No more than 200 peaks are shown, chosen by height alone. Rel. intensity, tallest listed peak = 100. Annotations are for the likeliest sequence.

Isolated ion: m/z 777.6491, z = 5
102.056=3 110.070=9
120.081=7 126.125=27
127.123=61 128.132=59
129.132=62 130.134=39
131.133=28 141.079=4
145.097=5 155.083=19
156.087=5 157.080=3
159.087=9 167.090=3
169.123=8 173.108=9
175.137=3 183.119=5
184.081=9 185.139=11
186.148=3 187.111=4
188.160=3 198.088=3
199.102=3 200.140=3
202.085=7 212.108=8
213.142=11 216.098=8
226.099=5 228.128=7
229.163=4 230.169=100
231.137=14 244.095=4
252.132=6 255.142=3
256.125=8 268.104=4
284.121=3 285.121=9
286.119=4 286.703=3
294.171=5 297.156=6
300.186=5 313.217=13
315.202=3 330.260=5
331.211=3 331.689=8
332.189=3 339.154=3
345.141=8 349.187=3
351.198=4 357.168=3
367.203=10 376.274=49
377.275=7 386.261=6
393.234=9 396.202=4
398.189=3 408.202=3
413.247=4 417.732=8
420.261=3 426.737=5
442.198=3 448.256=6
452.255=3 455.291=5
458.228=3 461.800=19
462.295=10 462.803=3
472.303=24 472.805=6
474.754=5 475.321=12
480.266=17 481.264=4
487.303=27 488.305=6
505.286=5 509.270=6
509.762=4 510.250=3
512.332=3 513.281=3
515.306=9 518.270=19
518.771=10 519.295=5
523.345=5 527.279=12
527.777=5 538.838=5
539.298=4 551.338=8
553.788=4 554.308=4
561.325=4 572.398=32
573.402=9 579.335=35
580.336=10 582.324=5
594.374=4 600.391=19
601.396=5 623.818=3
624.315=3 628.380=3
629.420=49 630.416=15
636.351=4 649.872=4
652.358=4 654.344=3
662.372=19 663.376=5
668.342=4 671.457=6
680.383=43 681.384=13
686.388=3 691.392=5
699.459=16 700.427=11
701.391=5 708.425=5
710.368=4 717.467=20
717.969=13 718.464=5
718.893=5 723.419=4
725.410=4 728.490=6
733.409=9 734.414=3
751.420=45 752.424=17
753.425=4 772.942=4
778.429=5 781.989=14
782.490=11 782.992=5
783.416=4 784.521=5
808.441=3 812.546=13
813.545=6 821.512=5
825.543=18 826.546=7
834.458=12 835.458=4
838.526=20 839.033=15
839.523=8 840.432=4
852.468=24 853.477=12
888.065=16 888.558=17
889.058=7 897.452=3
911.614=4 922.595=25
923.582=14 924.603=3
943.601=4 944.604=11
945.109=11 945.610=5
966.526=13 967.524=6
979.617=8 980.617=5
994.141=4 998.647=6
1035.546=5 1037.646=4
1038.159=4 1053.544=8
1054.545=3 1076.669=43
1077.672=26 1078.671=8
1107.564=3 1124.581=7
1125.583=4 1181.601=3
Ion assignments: 376.274 -> y1+; 572.398 -> y3+; 286.703 -> y3++; 629.420 -> y4+; 728.490 -> y5+; 825.543 -> y6+; 922.595 -> y7+; 461.800 -> y7++; 979.617 -> y8+; 1076.669 -> y9+; 538.838 -> y9++; 717.467 -> y10++; 781.989 -> y11++; 838.526 -> y12++; 888.065 -> y13++; 944.604 -> y14++; 994.141 -> y15++; 393.234 -> b1+; 480.266 -> b2+; 579.335 -> b3+; 680.383 -> b4+; 751.420 -> b5+; 852.468 -> b6+; 1053.544 -> b8+; 1124.581 -> b9+; 1181.601 -> b10+; 561.325 -> b3-H2O+; 662.372 -> b4-H2O+; 733.409 -> b5-H2O+; 834.458 -> b6-H2O+; 1107.564 -> b9-NH3+; 551.338 -> a3+; 155.083 -> internal PG; 198.088 -> internal TN-H2O; 202.085 -> internal NS; 216.098 -> internal TN; 244.095 -> internal EN; 252.132 -> internal PGP; 345.141 -> internal TEN; 349.187 -> internal PGPP; 448.256 -> internal PGPPV; 455.291 -> internal IVLE; 458.228 -> internal TENL; 600.391 -> internal LEK[+229.1629]; 699.459 -> internal VLEK[+229.1629]; 102.056 -> immonium E; 230.169 -> cleaved tag; 126.125 -> reporter; 127.123 -> reporter; 128.132 -> reporter; 129.132 -> reporter; 130.134 -> reporter; 131.133 -> reporter; 156.087 -> internal PG isotope; 377.275 -> y1+ isotope; 573.402 -> y3+ isotope; 580.336 -> b3+ isotope; 601.396 -> internal LEK[+229.1629] isotope; 663.376 -> b4-H2O+ isotope; 681.384 -> b4+ isotope; 717.969 -> y10++ isotope; 718.464 -> y10++ 2nd isotope; 734.414 -> b5-H2O+ isotope; 752.424 -> b5+ isotope; 753.425 -> b5+ 2nd isotope; 782.490 -> y11++ isotope; 782.992 -> y11++ 2nd isotope; 826.546 -> y6+ isotope; 835.458 -> b6-H2O+ isotope; 839.033 -> y12++ isotope; 853.477 -> b6+ isotope; 945.109 -> y14++ isotope; 945.610 -> y14++ 2nd isotope; 980.617 -> y8+ isotope; 1054.545 -> b8+ isotope; 1077.672 -> y9+ isotope; 1078.671 -> y9+ 2nd isotope; 1125.583 -> b9+ isotope
Top candidate: [+229.1629]-YSVTATNSAGTATENLSVIVLEK[+229.1629]PGPPVGPVK[+229.1629], 99%
Modifications: a TMT 6/10/11-plex tag on the N-terminus, a TMT 6/10/11-plex tag on K23 and a TMT 6/10/11-plex tag on K32; Chemical formula: C166[13C]12H294N39[15N]3O53; Monoisotopic mass: 3883.1915 Da; Cleavages seen: 23 of 31; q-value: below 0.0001; Protein: Titin (Ttn, A2ASS6); Organism: Mus musculus

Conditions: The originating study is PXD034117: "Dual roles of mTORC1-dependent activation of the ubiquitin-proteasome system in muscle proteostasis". The biological material was derived from Mus musculus. Digestion was done with trypsin. Spectra from Q Exactive HF.